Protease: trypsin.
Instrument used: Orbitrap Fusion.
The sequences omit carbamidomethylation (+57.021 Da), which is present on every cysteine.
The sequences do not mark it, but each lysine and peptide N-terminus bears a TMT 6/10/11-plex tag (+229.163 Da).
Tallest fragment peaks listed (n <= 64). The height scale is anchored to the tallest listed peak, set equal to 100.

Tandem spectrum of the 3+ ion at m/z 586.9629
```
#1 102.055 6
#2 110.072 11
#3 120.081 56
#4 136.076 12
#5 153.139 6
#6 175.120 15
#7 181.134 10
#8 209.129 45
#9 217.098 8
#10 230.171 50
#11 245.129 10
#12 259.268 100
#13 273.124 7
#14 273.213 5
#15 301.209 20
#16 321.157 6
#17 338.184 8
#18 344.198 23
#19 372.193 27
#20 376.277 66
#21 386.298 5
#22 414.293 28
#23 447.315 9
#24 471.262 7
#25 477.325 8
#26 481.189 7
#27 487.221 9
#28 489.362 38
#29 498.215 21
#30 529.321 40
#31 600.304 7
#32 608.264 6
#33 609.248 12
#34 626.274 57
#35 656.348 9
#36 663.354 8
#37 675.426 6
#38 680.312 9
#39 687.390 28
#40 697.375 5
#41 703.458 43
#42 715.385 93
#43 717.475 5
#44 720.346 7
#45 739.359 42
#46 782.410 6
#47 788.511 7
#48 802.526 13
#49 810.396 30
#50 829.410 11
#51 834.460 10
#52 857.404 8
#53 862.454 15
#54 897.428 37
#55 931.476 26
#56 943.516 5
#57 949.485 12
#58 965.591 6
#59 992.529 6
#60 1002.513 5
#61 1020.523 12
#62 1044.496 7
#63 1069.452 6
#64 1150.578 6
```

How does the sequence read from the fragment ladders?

At charge 3+, a precursor m/z of 586.9629 gives a neutral mass of 1757.867 Da.

y series, C-terminal end first, starting from the mass of water plus a proton (19.018):
y1 175.120: +156.102 = R
y2 338.184: +163.064 = Y
y3 498.215: +160.031 = C(+57.02)
y4 626.274: +128.059 = Q
y5 739.359: +113.085 = L/I
y6 810.396: +71.037 = A
y7 897.428: +87.032 = S
y8 1044.496: +147.068 = F
Remaining mass between the last y ion and MH+: 714.38 = an unassigned stretch

b ladder from the N-terminus, baseline proton = 1.007:
b1 301.209: +300.202 = A with the terminal +229.16
b2 414.293: +113.084 = L/I
b3 529.321: +115.028 = tentatively D
b 715.385: +186.064 = tentatively W, or A + D, or E + G, order unknown
b 862.454: +147.069 = F
b 949.485: +87.031 = S
b 1020.523: +71.038 = A

From these steps alone: AL[115.028][186.064]FSALQCYR. Each L may be isoleucine.

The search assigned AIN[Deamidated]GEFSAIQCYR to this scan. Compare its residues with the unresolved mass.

115.028: N[Deamidated], 115.027 by calculation
186.064: GE, 186.064 by calculation
Whole peptide: calculated 1757.861 Da, measured 1757.867.

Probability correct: 0.99
Ions assigned:
b(5): 715.39
y(4): 626.27
immonium F: 120.08
tag ion: 230.17
y(5): 739.36
b(3): 529.32
y(7): 897.43
y(6): 810.40
b(2): 414.29
a(5): 687.39
b(7)-H2O: 931.48
y(3): 498.22
b(1): 301.21
b(6): 862.45
y(1): 175.12
y(4)-NH3: 609.25
immonium Y: 136.08
b(8): 1020.52
b(7): 949.49
a(6): 834.46
y(2): 338.18
y(3)-NH3: 481.19
y(8): 1044.50
y(2)-NH3: 321.16
immonium E: 102.06
a(8): 992.53
y(4)-H2O: 608.26
b(5)-H2O: 697.38
a(2): 386.30
b(8)-H2O: 1002.51
a(1): 273.21